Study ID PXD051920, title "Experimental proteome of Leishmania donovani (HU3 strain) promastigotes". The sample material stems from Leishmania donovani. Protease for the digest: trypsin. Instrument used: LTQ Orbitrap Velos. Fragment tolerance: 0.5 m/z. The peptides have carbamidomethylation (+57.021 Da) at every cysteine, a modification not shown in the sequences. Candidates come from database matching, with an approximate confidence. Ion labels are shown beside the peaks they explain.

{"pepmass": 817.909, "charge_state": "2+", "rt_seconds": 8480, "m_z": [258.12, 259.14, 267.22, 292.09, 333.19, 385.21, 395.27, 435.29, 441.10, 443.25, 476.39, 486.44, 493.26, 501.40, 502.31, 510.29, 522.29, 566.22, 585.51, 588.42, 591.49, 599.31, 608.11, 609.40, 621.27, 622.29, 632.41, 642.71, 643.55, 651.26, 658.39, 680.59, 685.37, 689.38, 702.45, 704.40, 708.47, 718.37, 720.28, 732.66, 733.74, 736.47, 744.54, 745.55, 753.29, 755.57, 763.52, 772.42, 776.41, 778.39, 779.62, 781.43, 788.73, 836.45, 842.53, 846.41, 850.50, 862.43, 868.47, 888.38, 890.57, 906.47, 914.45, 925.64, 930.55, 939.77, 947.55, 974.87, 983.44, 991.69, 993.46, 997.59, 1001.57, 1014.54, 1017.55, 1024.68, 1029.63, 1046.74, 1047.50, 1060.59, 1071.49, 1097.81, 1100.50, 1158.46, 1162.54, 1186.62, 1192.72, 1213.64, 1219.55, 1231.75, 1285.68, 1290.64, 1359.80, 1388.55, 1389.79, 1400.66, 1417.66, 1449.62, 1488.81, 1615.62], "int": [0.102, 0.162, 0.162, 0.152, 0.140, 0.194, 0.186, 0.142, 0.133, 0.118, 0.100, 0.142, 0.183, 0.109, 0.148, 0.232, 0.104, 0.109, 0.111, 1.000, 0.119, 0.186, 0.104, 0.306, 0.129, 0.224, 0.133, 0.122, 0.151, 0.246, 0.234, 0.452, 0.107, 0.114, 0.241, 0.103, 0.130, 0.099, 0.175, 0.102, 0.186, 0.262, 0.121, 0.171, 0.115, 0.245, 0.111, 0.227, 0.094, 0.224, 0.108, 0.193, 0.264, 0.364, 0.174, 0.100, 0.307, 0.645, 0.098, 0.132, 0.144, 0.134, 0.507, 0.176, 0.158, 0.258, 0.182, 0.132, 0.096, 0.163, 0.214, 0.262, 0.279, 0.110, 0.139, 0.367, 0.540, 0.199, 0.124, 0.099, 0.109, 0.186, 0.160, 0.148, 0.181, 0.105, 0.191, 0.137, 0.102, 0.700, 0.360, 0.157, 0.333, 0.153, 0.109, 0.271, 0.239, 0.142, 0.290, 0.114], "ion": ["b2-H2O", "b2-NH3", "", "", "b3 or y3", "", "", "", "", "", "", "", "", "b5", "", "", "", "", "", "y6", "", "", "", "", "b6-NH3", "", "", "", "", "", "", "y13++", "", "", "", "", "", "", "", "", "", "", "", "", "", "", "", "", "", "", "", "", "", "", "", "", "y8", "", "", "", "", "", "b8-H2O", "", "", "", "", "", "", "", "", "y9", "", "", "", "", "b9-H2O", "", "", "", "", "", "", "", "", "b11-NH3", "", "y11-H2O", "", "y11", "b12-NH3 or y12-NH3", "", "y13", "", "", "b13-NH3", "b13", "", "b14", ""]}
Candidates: {"QFGAPHFFDVGVDAK": "secure, 99%"}
Chemical formula: C77H107N19O21
Calculated monoisotopic mass: 1633.7889 Da
Backbone bonds with an ion: 8 of 14
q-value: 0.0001
Precursor neutral mass: 1633.803 Da